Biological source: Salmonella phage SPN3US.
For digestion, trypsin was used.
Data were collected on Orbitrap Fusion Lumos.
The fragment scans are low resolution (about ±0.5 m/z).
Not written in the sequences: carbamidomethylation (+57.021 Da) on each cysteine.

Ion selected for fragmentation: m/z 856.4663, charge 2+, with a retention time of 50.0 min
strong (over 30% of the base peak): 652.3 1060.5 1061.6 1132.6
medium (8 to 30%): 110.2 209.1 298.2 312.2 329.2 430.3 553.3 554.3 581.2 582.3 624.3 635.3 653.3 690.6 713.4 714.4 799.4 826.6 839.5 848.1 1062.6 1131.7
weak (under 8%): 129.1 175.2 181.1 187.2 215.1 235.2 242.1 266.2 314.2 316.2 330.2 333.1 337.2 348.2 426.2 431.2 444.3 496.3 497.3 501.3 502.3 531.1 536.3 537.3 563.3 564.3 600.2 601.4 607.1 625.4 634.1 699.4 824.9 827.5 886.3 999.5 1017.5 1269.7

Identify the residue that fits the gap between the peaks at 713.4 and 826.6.
Between the peaks lies a gap of 113.2, matching leucine or isoleucine (L/I), for which the residue mass is 113.1.

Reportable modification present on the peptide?
No, none.

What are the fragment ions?
y10 = 1060.5, b6 = 652.3, b5 = 581.2, b6-NH3 = 635.3, y3 = 329.2, H immonium = 110.2, y7 = 713.4, a5 = 553.3, y11 = 1131.7, a6 = 624.3, b3-H2O = 298.2, y3-NH3 = 312.2, y4 = 430.3, y15^2+ = 799.4, y8 = 826.6, y5 = 501.3, y6 = 600.2, b3 = 316.2, b4 = 444.3, y2-NH3 = 215.1, b4-H2O = 426.2, b5-NH3 = 564.3, b5-H2O = 563.3, b9 = 999.5, b8 = 886.3

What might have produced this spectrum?
DSLQHAPHIIVATPGR (firm, 99%)

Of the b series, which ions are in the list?
b3, b4, b5, b6, b8 and b9.

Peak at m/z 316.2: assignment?
At m/z 316.2: b3, corresponding to the first 3 residues (DSL), charge 1+.